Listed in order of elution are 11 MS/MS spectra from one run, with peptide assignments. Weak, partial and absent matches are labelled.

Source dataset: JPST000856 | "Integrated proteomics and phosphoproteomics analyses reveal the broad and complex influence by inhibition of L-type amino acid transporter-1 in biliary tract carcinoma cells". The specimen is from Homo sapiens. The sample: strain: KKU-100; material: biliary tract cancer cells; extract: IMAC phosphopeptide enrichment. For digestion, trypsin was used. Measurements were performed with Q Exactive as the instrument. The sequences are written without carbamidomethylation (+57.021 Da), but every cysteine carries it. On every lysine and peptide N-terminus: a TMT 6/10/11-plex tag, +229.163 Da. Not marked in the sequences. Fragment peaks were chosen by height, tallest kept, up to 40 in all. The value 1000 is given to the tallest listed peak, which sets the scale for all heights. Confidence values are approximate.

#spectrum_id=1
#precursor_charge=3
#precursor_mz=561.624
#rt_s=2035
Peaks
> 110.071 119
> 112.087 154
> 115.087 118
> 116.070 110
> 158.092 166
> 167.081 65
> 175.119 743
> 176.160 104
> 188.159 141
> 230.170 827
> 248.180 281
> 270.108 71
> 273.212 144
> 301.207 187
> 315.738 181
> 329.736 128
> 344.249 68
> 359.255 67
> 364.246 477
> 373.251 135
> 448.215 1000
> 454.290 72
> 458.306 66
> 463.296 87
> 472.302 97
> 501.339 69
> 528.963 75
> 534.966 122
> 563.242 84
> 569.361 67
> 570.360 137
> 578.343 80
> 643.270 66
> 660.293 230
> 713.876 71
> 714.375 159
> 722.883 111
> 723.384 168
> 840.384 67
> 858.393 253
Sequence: AKS[Phospho]PTPDGSER
ID confidence: firm
Close rivals: none found
Calculated mass: 1681.8442 Da; Cleavages seen: 7 of 10; Source protein: YTH domain-containing protein 1 (YTHDC1, Q96MU7); Order not shown by the fragments: P4-T5, G8-E10
Identified fragments: y1 = 175.12, y4 = 448.22, y5 = 563.24, y6 = 660.29, y8 = 858.39, b1 = 301.21, b2++ = 329.74, y1-NH3 = 158.09, y6-NH3 = 643.27, y8-H2O = 840.38, b3-H3PO4++ = 364.25, b5-H3PO4++ = 463.30, a1 = 273.21, precursor-H3PO4+++ = 528.96, int(PDG) = 270.11, imm R-NH3 = 112.09, tag ion = 230.17

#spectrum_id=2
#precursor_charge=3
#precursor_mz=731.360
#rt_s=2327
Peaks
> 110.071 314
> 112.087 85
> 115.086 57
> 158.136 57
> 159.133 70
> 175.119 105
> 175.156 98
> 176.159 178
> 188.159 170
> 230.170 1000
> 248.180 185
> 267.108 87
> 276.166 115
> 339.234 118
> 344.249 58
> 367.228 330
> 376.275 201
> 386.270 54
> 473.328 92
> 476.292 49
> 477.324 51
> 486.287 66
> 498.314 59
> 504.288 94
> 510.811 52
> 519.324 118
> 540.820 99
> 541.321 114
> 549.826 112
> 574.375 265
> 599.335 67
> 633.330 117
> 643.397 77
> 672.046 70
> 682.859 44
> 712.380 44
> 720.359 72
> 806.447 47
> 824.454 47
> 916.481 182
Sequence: HHESIT[Phospho]PPSRS[Phospho]PTK
ID confidence: good
Close rivals: HHESIT[Phospho]PPS[Phospho]RSPTK - speculative
Too few site-determining ions to place the modification firmly.
Calculated mass: 2191.0594 Da; Cleavages seen: 7 of 13; Source protein: Structure-specific endonuclease subunit SLX4 (SLX4, Q8IY92); Order not shown by the fragments: I5-S11
Identified fragments (best match): y1 = 376.28, y2 = 477.32, y3 = 574.38, b1 = 367.23, b2 = 504.29, b3 = 633.33, b4 = 720.36, y4-H3PO4 = 643.40, y8-H3PO4++ = 540.82, b6-H3PO4 = 916.48, a1 = 339.23, a2 = 476.29, imm H = 110.07, imm R-NH3 = 112.09, tag ion = 230.17, y8-H3PO4++ iso1 = 541.32

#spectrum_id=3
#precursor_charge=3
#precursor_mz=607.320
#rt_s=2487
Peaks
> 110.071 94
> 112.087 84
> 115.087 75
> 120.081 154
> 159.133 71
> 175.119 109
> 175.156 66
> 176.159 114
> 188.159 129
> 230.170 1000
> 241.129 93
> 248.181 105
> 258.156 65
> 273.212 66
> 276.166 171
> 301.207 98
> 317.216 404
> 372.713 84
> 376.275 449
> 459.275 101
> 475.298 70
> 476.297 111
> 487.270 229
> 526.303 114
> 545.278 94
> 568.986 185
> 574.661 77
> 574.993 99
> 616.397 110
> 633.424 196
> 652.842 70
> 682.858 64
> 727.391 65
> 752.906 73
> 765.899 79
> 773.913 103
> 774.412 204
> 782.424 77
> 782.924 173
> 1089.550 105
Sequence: AGETRFT[Phospho]DTRK
ID confidence: good
Close rivals: AGET[Phospho]RFTDTRK - speculative
Too few site-determining ions to place the modification firmly.
Calculated mass: 1818.9395 Da; Cleavages seen: 5 of 10; Source protein: Elongation factor 2 (EEF2, P13639); Order not shown by the fragments: G2-E3, T4-R5, F6-D8, T9-R10
Identified fragments (best match): y1 = 376.28, y3 = 633.42, y3++ = 317.22, b1 = 301.21, b3 = 487.27, b5++ = 372.71, y3-NH3 = 616.40, b5-NH3 = 727.39, b8-H3PO4 = 1089.55, b8-H3PO4++ = 545.28, a1 = 273.21, a3 = 459.28, precursor-H3PO4+++ = 574.66, imm R-NH3 = 112.09, imm F = 120.08, tag ion = 230.17, precursor-H3PO4+++ iso1 = 574.99

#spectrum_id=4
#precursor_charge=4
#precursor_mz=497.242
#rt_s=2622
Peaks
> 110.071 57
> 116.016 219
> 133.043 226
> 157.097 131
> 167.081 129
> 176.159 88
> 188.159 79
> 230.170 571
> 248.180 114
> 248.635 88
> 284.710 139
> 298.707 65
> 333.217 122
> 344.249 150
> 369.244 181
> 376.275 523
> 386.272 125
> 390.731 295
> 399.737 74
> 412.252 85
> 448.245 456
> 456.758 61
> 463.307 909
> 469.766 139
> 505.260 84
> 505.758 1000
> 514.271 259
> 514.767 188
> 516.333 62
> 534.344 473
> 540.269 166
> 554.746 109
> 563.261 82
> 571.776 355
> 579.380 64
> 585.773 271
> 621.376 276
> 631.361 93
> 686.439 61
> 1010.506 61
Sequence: RPIS[Phospho]DDDCPSASK
ID confidence: firm
Close rivals: none found
Calculated mass: 1984.9331 Da; Cleavages seen: 7 of 12; Source protein: E3 ubiquitin-protein ligase UHRF2 (UHRF2, Q96PU4); Order not shown by the fragments: P2-I3, S4-D7, C8-P9
Identified fragments: y1 = 376.28, y2 = 463.31, y3 = 534.34, y4 = 621.38, b1 = 386.27, b3++ = 298.71, b7++ = 554.75, y3-H2O = 516.33, b3-NH3 = 579.38, b4-H3PO4++ = 333.22, b5-H3PO4++ = 390.73, b6-H3PO4++ = 448.25, b7-H3PO4 = 1010.51, b7-H3PO4++ = 505.76, b8-H3PO4++ = 585.77, imm C(cam) = 133.04, tag ion = 230.17

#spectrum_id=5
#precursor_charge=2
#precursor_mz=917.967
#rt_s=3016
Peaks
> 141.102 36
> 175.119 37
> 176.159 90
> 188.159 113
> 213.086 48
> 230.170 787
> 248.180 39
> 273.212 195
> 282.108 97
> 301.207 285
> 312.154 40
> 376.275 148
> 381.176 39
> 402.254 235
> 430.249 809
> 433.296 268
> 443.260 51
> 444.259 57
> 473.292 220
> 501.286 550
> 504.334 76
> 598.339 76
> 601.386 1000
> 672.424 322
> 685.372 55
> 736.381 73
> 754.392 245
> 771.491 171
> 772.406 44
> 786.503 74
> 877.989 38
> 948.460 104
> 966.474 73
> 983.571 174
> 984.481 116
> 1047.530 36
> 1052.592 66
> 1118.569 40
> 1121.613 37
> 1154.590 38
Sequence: AEAPSS[Phospho]PDVAPAGK
ID confidence: firm
Close rivals: none found
Calculated mass: 1833.9279 Da; Cleavages seen: 12 of 13; Source protein: PHD and RING finger domain-containing protein 1 (PHRF1, Q9P1Y6); Order not shown by the fragments: P7-D8
Identified fragments: y1 = 376.28, y2 = 433.30, y3 = 504.33, y4 = 601.39, y5 = 672.42, y6 = 771.49, y8 = 983.57, b1 = 301.21, b2 = 430.25, b3 = 501.29, b4 = 598.34, b5 = 685.37, y9-H3PO4 = 1052.59, b6-H3PO4 = 754.39, b8-H3PO4 = 966.47, a1 = 273.21, a2 = 402.25, a3 = 473.29, int(PD) = 213.09, int(PDV) = 312.15, tag ion = 230.17

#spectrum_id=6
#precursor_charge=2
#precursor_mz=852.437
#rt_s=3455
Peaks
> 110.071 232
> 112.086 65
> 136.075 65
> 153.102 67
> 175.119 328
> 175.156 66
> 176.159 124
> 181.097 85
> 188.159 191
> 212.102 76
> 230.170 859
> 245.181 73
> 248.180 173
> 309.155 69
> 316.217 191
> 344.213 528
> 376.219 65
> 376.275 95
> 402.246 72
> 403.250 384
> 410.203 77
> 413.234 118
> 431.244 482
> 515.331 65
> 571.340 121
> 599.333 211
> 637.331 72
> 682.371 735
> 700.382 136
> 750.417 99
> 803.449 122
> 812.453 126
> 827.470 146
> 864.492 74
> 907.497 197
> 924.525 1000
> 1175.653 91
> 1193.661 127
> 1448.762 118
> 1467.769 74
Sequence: NSPAT[Phospho]PPNTLNLR
ID confidence: firm
Close rivals: none found
Calculated mass: 1702.8606 Da; Cleavages seen: 8 of 12; Source protein: Amyloid beta precursor protein binding family B member 2 (APBB2, Q92870); Order not shown by the fragments: P3-A4, P7-T9, N11-L12
Identified fragments: y1 = 175.12, y3 = 402.25, y4 = 515.33, y7 = 827.47, y8 = 924.53, b1 = 344.21, b2 = 431.24, b4 = 599.33, y8-NH3 = 907.50, y11-H3PO4 = 1175.65, b2-H2O = 413.23, b5-H3PO4 = 682.37, a1 = 316.22, a2 = 403.25, a4 = 571.34, precursor-H3PO4++ = 803.45, int(PN) = 212.10, int(PPN) = 309.16, int(PPNT) = 410.20, int(PPNTLN) = 637.33, imm R-NH3 = 112.09, tag ion = 230.17

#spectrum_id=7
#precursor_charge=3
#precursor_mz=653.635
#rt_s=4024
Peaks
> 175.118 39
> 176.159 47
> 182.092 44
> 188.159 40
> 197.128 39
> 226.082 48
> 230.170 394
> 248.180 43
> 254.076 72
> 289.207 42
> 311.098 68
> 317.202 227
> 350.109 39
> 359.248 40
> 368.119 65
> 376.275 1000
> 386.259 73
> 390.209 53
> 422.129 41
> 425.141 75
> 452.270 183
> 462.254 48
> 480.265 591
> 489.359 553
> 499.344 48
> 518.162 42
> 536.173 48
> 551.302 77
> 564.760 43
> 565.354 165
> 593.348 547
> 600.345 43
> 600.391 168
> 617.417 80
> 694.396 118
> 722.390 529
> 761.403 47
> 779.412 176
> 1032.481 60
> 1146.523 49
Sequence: SYLEGS[Phospho]S[Phospho]DNQLK
ID confidence: firm
Close rivals: none found
Calculated mass: 1957.8841 Da; Cleavages seen: 8 of 11; Source protein: Probable ATP-dependent RNA helicase DDX20 (DDX20, Q9UHI6); Order not shown by the fragments: S6-N9
Identified fragments: y1 = 376.28, y2 = 489.36, y3 = 617.42, b1 = 317.20, b2 = 480.27, b3 = 593.35, b4 = 722.39, b5 = 779.41, y1-NH3 = 359.25, y3-NH3 = 600.39, b2-H2O = 462.25, b5-H2O = 761.40, a1 = 289.21, a2 = 452.27, a3 = 565.35, a4 = 694.40, tag ion = 230.17

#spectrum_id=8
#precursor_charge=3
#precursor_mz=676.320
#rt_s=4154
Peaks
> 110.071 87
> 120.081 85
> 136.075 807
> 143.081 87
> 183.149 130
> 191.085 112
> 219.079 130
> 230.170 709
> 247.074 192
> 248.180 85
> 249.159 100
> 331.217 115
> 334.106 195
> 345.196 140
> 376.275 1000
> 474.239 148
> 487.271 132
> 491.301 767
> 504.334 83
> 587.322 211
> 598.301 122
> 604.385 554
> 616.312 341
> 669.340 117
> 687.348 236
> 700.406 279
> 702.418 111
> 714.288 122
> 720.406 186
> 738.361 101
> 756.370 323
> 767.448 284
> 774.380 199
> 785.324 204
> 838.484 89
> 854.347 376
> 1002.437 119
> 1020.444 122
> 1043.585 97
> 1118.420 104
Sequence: TS[Phospho]SEASMDAAYLDK
ID confidence: tentative
Close rivals: TSS[Phospho]EASMDAAYLDK - tentative
Too few site-determining ions to place the modification firmly.
Source protein: ORC ubiquitin ligase 1 (OBI1, Q5W0B1)
Identified fragments (best match): y1 = 376.28, y2 = 491.30, y3 = 604.39, y4 = 767.45, y5 = 838.48, b1 = 331.22, b4 = 714.29, b5 = 785.32, b8 = 1118.42, y12-H2O++ = 756.37, b3-H3PO4 = 487.27, b4-H3PO4 = 616.31, b5-H3PO4 = 687.35, b6-H3PO4 = 774.38, b6-H2O = 854.35, b8-H3PO4 = 1020.44, int(AA) = 143.08, int(SM-CO) = 191.09, int(SM) = 219.08, int(MD) = 247.07, int(SMD) = 334.11, imm Y = 136.08, tag ion = 230.17

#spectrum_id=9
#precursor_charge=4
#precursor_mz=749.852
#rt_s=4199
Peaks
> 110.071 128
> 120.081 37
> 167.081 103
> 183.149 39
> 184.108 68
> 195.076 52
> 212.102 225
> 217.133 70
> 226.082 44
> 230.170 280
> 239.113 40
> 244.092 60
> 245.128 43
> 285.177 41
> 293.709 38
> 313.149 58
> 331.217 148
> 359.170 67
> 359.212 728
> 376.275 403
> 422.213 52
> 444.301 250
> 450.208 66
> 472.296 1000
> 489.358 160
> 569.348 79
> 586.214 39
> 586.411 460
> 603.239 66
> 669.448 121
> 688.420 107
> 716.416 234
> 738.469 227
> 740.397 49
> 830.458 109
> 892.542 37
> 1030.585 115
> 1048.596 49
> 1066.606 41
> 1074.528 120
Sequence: EIPFNEDPNPNTHSS[Phospho]GPST[Phospho]PLK
ID confidence: speculative
Close rivals: EIPFNEDPNPNTHS[Phospho]SGPST[Phospho]PLK - speculative; EIPFNEDPNPNT[Phospho]HSSGPST[Phospho]PLK - speculative; EIPFNEDPNPNTHSSGPS[Phospho]T[Phospho]PLK - speculative
Too few site-determining ions to place the modification firmly.
Source protein: C2 domain-containing protein 5 (C2CD5, Q86YS7)
Identified fragments (best match): y1 = 376.28, y2 = 489.36, y3 = 586.41, y3++ = 293.71, b1 = 359.21, b2 = 472.30, b3 = 569.35, b4 = 716.42, b5 = 830.46, b7 = 1074.53, y4-H3PO4 = 669.45, a1 = 331.22, a2 = 444.30, a4 = 688.42, int(PN-CO) = 184.11, int(PN) = 212.10, int(PF-CO) = 217.13, int(NE-H2O) = 226.08, int(TH) = 239.11, int(NE) = 244.09, int(PF) = 245.13, int(PNT) = 313.15, int(PFN) = 359.17, int(PNTH) = 450.21, int(PFNED) = 603.24, imm H = 110.07, imm F = 120.08, tag ion = 230.17

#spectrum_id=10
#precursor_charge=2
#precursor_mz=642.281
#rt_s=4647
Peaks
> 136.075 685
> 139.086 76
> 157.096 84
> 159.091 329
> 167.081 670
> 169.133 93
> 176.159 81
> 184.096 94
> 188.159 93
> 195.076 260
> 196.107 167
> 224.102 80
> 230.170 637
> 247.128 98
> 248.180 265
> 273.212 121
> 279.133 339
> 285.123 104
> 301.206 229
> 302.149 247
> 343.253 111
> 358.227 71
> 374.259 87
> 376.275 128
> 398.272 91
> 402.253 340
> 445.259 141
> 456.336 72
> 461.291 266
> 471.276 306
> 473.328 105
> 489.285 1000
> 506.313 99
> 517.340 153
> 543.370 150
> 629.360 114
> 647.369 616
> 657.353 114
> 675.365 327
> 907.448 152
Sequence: ATSWYS[Phospho]PY
ID confidence: good
Close rivals: none found
Calculated mass: 1282.5474 Da; Cleavages seen: 5 of 7; Order not shown by the fragments: Y5-S6, P7-Y8
Identified fragments: y2 = 279.13, b1 = 301.21, b2 = 402.25, b3 = 489.29, b4 = 675.37, b3-H2O = 471.28, b4-H2O = 657.35, b6-H3PO4 = 907.45, a1 = 273.21, a2 = 374.26, a3 = 461.29, a4 = 647.37, imm Y = 136.08, imm W = 159.09, tag ion = 230.17

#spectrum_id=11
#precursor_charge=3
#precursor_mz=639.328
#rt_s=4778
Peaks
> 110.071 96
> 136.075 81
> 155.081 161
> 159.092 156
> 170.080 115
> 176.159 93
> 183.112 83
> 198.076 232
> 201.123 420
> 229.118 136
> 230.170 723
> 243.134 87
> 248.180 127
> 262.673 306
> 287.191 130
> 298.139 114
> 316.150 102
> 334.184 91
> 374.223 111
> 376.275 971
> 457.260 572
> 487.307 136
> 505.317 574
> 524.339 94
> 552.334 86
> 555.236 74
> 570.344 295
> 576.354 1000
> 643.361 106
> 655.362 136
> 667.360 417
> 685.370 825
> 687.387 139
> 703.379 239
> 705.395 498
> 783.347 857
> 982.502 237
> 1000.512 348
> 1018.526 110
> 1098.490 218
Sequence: GST[Phospho]LDLSDLEAEK
ID confidence: good
Close rivals: none found
Calculated mass: 1914.9593 Da; Cleavages seen: 9 of 12; Source protein: Stearoyl-CoA desaturase (SCD, O00767); Order not shown by the fragments: L4-D5, L6-D8
Identified fragments: y1 = 376.28, y2 = 505.32, y3 = 576.35, y4 = 705.40, b1 = 287.19, b2 = 374.22, b3 = 555.24, b5 = 783.35, b8 = 1098.49, y2-H2O = 487.31, y4-H2O = 687.39, b3-H3PO4 = 457.26, b4-H3PO4 = 570.34, b5-H3PO4 = 685.37, b8-H3PO4 = 1000.51, int(LS-H2O) = 183.11, int(LS) = 201.12, int(LD) = 229.12, int(LE) = 243.13, int(DLS-H2O) = 298.14, int(DLS) = 316.15, tag ion = 230.17